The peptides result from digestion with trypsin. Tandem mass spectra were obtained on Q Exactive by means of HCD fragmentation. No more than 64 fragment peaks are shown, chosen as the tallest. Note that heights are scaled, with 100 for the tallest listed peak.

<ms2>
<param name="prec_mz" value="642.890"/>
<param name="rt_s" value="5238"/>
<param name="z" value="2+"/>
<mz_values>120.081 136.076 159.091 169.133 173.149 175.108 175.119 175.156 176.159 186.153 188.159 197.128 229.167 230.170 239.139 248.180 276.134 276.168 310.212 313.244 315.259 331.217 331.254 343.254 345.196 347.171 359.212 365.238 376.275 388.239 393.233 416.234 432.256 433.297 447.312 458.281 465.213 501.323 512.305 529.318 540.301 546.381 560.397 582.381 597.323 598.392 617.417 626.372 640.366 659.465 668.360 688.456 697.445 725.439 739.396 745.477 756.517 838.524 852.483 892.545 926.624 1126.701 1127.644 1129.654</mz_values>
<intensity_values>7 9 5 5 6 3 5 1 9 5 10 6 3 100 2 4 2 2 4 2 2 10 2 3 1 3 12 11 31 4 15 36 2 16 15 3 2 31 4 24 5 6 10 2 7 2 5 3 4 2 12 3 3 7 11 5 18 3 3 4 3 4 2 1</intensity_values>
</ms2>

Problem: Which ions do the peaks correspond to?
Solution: y(1) +K(+229.16) 376.275 | y(2) +G 433.297 | y(3) +I 546.381 | y(4) +A 617.417 | y(5) +A 688.456 | y(6) +G 745.477 | y(7) +F 892.545 | b(1) +(+229.16)-Y 393.233 | b(2) +F 540.301 | b(3) +G 597.323 | b(4) +A 668.360 | b(5) +A 739.396 | b(6) +I 852.483 | a(1) 365.238 | a(2) 512.305 | a(4) 640.366 | int FGA 276.134 | int FGAA 347.171 | imm(F) 120.081 | imm(Y) 136.076 | whole tag 230.170

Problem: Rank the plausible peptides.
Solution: (+229.16)-YFGAAIGK(+229.16) (very strong, 99%)